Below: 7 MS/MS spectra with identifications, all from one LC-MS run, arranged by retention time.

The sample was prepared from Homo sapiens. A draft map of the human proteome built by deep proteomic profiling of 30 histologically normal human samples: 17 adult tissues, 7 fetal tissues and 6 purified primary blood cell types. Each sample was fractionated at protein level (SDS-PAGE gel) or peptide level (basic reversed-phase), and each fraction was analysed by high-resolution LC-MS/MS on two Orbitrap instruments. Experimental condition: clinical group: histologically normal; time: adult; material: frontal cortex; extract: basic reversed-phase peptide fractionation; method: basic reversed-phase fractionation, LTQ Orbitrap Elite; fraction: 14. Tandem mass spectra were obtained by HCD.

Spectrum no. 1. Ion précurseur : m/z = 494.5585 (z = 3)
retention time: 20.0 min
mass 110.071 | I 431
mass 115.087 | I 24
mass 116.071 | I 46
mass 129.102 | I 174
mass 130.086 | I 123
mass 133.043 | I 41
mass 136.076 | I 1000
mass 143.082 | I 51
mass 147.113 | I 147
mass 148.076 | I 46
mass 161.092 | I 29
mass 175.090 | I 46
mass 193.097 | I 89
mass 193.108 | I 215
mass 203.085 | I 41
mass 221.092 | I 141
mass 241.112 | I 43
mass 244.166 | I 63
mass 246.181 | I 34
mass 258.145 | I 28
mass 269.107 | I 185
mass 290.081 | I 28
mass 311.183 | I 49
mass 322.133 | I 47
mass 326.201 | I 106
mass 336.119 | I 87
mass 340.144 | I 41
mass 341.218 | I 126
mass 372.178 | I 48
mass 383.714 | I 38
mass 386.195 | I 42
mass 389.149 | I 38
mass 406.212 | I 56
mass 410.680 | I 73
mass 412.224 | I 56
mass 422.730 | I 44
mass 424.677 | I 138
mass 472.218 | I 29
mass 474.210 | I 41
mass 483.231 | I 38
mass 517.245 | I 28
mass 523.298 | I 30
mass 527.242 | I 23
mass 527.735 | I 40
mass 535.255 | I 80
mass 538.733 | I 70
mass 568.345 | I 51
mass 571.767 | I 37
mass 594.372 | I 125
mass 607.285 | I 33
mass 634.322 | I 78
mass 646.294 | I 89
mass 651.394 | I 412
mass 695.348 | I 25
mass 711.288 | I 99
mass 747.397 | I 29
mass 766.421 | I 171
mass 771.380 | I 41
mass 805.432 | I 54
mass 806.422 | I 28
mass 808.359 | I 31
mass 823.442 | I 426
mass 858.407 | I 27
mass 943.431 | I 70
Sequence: HMAAQGDHVEC[Carbamidomethyl]VK
Posterior probability: 99%
Matched peaks:
- 110.071: imm. H
- 129.102: y1-H2O
- 130.086: y1-NH3
- 133.043: imm. C(cam)
- 147.113: y1
- 241.112: a2
- 246.181: y2
- 269.107: b2
- 322.133: b3-H2O
- 340.144: b3
- 386.195: y6²⁺
- 389.149: internal-VEC[Carbamidomethyl]
- 406.212: y3
- 424.677: b8²⁺
- 472.218: y8²⁺
- 474.210: b9²⁺
- 517.245: y4-H2O
- 527.242: y9-H2O²⁺
- 527.735: y9-NH3²⁺
- 535.255: y4
- 538.733: b10²⁺
- 571.767: y10²⁺
- 607.285: y11²⁺
- 634.322: y5
- 711.288: b7
- 771.380: y6
- 943.431: y8

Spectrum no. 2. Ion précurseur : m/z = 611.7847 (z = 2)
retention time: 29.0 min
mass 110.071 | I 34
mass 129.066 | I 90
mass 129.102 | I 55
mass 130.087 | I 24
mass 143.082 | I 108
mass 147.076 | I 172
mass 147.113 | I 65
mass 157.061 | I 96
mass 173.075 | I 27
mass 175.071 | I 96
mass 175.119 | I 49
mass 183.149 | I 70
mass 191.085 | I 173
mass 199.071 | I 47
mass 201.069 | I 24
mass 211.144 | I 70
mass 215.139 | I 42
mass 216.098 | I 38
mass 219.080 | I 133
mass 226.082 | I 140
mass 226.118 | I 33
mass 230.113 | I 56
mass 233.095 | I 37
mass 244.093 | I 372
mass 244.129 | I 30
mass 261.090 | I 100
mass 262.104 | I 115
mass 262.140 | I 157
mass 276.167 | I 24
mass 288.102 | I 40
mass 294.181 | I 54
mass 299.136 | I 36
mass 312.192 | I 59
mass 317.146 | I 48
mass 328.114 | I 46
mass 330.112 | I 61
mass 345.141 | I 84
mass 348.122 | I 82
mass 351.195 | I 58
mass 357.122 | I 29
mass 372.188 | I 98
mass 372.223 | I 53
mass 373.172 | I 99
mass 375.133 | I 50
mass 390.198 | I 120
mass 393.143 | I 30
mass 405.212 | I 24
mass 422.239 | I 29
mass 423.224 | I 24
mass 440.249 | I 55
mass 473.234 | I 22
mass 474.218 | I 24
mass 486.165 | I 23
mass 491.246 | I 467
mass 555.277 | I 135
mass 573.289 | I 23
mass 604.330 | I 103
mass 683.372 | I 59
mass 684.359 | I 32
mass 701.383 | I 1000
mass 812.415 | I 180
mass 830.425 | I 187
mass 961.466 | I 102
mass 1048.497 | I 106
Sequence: SSSMEPITQDK
Posterior probability: 99%
Matched peaks:
- 129.102: y1-H2O
- 130.087: y1-NH3
- 147.076: a2
- 147.113: y1
- 157.061: b2-H2O
- 175.071: b2
- 183.149: internal-PI-CO
- 191.085: internal-SM-CO
- 201.069: internal-SM-H2O
- 211.144: internal-PI
- 215.139: internal-IT
- 219.080: internal-SM
- 230.113: internal-TQ
- 233.095: internal-ME-CO
- 244.093: b3-H2O
- 244.129: y2-H2O
- 261.090: internal-ME
- 262.104: b3
- 262.140: y2
- 294.181: internal-PIT-H2O
- 312.192: internal-PIT
- 330.112: internal-SME-H2O
- 345.141: internal-TQD
- 348.122: internal-SME
- 351.195: y6²⁺
- 372.188: y3-H2O
- 373.172: y3-NH3
- 375.133: b4-H2O
- 390.198: y3
- 393.143: b4
- 440.249: internal-PITQ
- 473.234: y4-H2O
- 474.218: y4-NH3
- 491.246: y4
- 555.277: internal-PITQD
- 604.330: y5
- 683.372: y6-H2O
- 684.359: y6-NH3
- 701.383: y6
- 812.415: y7-H2O
- 830.425: y7
- 961.466: y8
- 1048.497: y9

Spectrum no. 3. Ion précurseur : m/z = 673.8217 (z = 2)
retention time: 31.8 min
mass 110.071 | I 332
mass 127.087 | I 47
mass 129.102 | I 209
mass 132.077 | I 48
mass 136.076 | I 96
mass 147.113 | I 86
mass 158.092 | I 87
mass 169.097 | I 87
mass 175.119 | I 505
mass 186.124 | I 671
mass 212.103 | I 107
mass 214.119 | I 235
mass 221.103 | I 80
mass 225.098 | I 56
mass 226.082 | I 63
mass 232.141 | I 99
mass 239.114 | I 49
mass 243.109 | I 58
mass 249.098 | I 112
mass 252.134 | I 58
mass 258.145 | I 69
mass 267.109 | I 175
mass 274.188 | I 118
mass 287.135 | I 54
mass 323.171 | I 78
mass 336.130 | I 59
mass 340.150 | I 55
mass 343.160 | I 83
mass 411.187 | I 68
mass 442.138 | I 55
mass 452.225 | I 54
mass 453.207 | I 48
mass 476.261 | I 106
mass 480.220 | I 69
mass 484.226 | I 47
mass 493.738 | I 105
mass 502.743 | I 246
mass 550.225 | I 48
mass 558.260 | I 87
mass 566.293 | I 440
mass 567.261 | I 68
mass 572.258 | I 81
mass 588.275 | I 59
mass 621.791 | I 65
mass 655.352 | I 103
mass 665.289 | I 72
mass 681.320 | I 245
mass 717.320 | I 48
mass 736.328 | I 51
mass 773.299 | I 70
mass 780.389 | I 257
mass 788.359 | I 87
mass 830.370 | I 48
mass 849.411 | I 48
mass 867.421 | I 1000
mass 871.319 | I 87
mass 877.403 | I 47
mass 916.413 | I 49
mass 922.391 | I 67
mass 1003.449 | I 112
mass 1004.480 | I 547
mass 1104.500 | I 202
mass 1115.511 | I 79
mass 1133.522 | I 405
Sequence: NVEHSVDYVER
Posterior probability: 99%
Matched peaks:
- 110.071: imm. H
- 136.076: imm. Y
- 158.092: y1-NH3
- 175.119: y1
- 186.124: a2
- 214.119: b2
- 225.098: internal-HS
- 239.114: internal-EH-CO
- 249.098: internal-EH-H2O
- 267.109: internal-EH
- 287.135: y2-NH3
- 343.160: b3
- 452.225: a4
- 453.207: internal-VEHS
- 480.220: b4
- 493.738: y8-H2O²⁺
- 502.743: y8²⁺
- 550.225: b5-NH3
- 558.260: y9-H2O²⁺
- 566.293: y4
- 681.320: y5
- 780.389: y6
- 849.411: y7-H2O
- 867.421: y7
- 1004.480: y8
- 1115.511: y9-H2O
- 1133.522: y9

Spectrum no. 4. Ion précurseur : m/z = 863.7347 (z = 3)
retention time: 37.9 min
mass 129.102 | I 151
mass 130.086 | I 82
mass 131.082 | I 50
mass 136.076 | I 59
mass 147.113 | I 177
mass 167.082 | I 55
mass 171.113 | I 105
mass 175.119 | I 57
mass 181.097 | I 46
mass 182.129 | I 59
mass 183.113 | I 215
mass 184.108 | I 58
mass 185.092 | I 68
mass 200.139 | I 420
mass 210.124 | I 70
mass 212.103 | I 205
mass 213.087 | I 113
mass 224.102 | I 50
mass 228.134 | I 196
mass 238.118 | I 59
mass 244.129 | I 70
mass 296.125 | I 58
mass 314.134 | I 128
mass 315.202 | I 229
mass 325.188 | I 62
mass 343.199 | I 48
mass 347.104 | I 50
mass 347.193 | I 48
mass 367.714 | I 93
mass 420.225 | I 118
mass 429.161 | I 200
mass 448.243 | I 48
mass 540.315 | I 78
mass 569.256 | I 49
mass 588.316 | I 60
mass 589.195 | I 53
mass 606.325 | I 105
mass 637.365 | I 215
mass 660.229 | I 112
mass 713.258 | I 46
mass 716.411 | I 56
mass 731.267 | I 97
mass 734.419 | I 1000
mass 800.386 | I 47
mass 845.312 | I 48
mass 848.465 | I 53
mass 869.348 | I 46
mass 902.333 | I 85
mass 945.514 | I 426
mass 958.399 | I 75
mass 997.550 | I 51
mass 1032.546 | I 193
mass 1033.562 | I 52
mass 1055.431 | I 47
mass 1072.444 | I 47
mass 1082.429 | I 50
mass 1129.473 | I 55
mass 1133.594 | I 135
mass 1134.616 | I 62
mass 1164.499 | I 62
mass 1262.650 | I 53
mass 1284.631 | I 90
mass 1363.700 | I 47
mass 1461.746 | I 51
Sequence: QVPSEDC[Carbamidomethyl]AANGPTETSPNPPGPAPAK
Posterior probability: 99%
Matched peaks:
- 129.102: y1-H2O
- 130.086: y1-NH3
- 147.113: y1
- 167.082: internal-PS-H2O
- 184.108: internal-PN-CO
- 185.092: internal-PS
- 200.139: a2
- 210.124: b2-H2O
- 212.103: internal-PN
- 228.134: b2
- 296.125: internal-PSE-H2O
- 314.134: internal-PSE
- 315.202: y3
- 325.188: b3
- 347.104: internal-DC[Carbamidomethyl]A
- 367.714: y8²⁺
- 420.225: internal-PPGPA
- 429.161: internal-PSED
- 540.315: y6
- 589.195: internal-PSEDC[Carbamidomethyl]
- 637.365: y7
- 660.229: internal-PSEDC[Carbamidomethyl]A
- 734.419: y8
- 848.465: y9
- 869.348: b8-H2O
- 945.514: y10
- 958.399: b9
- 1032.546: y11
- 1072.444: b10
- 1129.473: b11
- 1133.594: y12
- 1262.650: y13
- 1363.700: y14

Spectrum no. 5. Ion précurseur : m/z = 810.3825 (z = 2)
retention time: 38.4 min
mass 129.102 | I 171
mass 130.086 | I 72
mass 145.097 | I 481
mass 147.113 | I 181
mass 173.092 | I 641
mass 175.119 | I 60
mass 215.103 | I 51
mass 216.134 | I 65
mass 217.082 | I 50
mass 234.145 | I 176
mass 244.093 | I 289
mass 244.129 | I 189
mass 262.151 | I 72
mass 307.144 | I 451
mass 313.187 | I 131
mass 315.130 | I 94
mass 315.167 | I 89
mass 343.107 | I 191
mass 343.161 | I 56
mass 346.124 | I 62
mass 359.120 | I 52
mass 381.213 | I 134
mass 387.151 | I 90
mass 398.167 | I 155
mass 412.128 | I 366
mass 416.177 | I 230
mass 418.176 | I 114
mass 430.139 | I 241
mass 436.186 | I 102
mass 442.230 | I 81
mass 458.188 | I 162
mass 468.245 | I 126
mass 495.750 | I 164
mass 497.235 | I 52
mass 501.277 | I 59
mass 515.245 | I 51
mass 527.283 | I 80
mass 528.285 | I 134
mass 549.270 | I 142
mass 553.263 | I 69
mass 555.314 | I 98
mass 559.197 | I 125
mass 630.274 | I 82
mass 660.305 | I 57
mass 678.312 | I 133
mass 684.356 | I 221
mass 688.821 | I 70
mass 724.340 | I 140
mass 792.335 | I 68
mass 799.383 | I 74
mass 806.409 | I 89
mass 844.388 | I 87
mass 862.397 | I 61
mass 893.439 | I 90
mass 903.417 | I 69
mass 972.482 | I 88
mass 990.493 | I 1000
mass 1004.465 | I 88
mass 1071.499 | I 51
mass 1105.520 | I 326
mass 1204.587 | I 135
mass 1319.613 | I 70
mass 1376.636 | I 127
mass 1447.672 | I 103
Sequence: TAAGDVDPSKELEC[Carbamidomethyl]K
Posterior probability: 99%
Matched peaks:
- 129.102: y1-H2O
- 130.086: y1-NH3
- 145.097: a2
- 147.113: y1
- 173.092: b2
- 215.103: internal-DV
- 216.134: a3
- 244.093: internal-AGD
- 244.129: b3
- 307.144: y2
- 313.187: internal-PSK
- 315.130: internal-AAGD
- 343.161: internal-AGDV
- 387.151: internal-GDVD
- 398.167: b5-H2O
- 416.177: b5
- 418.176: y3-H2O
- 436.186: y3
- 442.230: internal-PSKE
- 495.750: y8²⁺
- 497.235: b6-H2O
- 515.245: b6
- 549.270: y4
- 553.263: y9²⁺
- 555.314: internal-PSKEL
- 630.274: b7
- 660.305: y11²⁺
- 678.312: y5
- 684.356: internal-PSKELE
- 688.821: y12²⁺
- 724.340: y13²⁺
- 806.409: y6
- 893.439: y7
- 972.482: y8-H2O
- 990.493: y8
- 1071.499: b11
- 1105.520: y9
- 1204.587: y10
- 1319.613: y11
- 1376.636: y12
- 1447.672: y13

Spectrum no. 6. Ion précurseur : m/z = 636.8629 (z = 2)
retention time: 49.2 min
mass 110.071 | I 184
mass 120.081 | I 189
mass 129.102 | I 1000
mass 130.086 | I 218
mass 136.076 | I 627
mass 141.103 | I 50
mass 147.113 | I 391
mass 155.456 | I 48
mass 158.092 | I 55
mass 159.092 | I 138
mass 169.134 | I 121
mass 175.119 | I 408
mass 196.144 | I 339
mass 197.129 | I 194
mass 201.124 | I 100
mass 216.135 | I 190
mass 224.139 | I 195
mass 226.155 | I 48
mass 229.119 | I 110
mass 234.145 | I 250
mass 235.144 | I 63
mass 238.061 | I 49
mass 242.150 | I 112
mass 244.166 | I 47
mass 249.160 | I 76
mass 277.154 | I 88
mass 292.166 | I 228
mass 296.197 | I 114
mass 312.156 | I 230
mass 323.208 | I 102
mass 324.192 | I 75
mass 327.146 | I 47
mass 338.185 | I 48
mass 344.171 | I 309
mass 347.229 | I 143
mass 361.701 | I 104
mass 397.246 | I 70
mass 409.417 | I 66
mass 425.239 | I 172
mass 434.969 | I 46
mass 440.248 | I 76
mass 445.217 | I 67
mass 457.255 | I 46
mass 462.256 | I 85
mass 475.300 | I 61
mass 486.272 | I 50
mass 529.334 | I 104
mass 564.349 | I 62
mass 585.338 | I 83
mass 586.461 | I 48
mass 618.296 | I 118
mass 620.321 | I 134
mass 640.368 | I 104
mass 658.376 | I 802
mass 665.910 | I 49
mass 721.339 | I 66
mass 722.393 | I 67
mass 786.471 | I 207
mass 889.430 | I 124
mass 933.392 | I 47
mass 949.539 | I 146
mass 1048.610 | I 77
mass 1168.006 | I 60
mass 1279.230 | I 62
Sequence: [Gln->pyro-Glu]-QIVYKPVDLSK
Posterior probability: 99%
Matched peaks:
- 129.102: y1-H2O
- 130.086: y1-NH3
- 136.076: imm. Y
- 147.113: y1
- 197.129: a2
- 216.135: y2-H2O
- 234.145: y2
- 296.197: a3
- 312.156: internal-PVD
- 324.192: b3
- 347.229: y3
- 425.239: internal-PVDL
- 440.248: internal-KPVD
- 462.256: y4
- 640.368: y6-H2O
- 658.376: y6
- 786.471: y7
- 949.539: y8
- 1048.610: y9

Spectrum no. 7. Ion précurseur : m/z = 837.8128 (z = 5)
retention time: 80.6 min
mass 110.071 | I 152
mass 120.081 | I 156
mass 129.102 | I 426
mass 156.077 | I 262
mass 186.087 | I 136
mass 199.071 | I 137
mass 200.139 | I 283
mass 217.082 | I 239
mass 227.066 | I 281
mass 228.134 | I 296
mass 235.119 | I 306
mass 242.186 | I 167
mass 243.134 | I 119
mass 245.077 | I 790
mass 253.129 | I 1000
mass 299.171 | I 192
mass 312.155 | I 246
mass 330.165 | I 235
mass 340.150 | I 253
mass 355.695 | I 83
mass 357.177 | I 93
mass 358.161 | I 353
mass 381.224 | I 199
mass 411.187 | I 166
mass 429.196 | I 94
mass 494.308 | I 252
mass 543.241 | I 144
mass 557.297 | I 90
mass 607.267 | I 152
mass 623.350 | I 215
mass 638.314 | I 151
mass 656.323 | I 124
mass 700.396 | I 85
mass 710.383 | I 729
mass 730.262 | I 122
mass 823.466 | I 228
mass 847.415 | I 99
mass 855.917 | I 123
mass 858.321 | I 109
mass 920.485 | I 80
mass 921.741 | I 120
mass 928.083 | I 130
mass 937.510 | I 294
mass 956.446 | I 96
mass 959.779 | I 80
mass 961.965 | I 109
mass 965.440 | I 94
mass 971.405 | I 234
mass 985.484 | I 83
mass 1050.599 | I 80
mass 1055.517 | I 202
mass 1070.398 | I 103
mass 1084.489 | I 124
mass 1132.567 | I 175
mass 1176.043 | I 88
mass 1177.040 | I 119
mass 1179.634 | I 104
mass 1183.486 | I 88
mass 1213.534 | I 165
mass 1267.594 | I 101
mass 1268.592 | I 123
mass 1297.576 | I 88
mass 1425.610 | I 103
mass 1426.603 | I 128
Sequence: EDIANLADEFKDHLVPDPGC[Carbamidomethyl]HYDQLIEINLSELKPH
Posterior probability: 90%
Matched peaks:
- 110.071: imm. H
- 120.081: imm. F
- 156.077: y1
- 186.087: internal-AN
- 200.139: internal-NL-CO
- 217.082: a2
- 227.066: b2-H2O
- 228.134: internal-NL
- 235.119: y2-H2O
- 242.186: internal-LK
- 243.134: internal-IE
- 245.077: b2
- 253.129: y2
- 299.171: internal-IAN
- 312.155: internal-VPD
- 330.165: a3
- 340.150: b3-H2O
- 355.695: y6²⁺
- 357.177: internal-DQL
- 358.161: b3
- 381.224: y3
- 411.187: b4-H2O
- 429.196: b4
- 494.308: y4
- 543.241: b5
- 623.350: y5
- 638.314: b6-H2O
- 656.323: b6
- 710.383: y6
- 730.262: internal-PGC[Carbamidomethyl]HYD
- 823.466: y7
- 855.917: b15²⁺
- 920.485: y8-NH3
- 937.510: y8
- 961.965: b17²⁺
- 1050.599: y9
- 1179.634: y10